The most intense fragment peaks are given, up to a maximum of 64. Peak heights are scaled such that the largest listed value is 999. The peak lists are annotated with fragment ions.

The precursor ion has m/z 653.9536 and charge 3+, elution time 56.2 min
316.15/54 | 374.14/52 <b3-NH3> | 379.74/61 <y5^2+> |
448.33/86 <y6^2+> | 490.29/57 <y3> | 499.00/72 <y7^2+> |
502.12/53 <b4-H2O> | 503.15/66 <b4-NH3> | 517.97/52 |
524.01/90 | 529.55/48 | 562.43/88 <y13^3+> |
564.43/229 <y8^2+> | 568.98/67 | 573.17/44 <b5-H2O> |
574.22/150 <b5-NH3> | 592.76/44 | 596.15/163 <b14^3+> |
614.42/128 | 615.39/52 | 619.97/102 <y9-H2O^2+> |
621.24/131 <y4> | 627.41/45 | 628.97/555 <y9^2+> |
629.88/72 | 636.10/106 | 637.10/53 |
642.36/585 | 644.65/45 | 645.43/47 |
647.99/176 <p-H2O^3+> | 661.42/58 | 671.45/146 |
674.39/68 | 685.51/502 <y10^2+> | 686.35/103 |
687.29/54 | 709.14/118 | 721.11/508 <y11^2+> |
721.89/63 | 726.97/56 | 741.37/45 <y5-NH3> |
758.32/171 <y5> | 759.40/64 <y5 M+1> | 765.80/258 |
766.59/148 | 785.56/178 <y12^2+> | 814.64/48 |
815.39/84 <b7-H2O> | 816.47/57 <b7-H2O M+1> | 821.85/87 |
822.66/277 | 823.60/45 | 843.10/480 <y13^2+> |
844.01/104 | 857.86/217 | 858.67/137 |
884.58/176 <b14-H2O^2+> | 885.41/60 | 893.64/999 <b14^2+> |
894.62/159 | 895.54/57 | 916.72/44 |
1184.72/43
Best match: QFDEAIEMTHHMWER [0.99]
PTMs: none
Chemical formula: C85H122N24O26S2
Calculated mass: 1958.8404 Da
Bonds covered: 12 of 14
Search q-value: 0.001
Observed mass: 1958.839 Da
Order taken from the database: Q1-F2, W13-E14

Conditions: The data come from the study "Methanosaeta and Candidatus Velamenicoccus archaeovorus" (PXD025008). Sample details: run type: fraction series; organism: Methanosaeta and Candidatus Velamenicoccus archaeovorus (enrichment culture); material: cells; medium: methanogenic medium with limonene as carbon source; fraction: gel slice 10. The proteins underwent trypsin digestion. Mass spectrometer LTQ Orbitrap Velos, fragmentation CID. Low-resolution MS/MS; allow 0.5 m/z on fragment masses.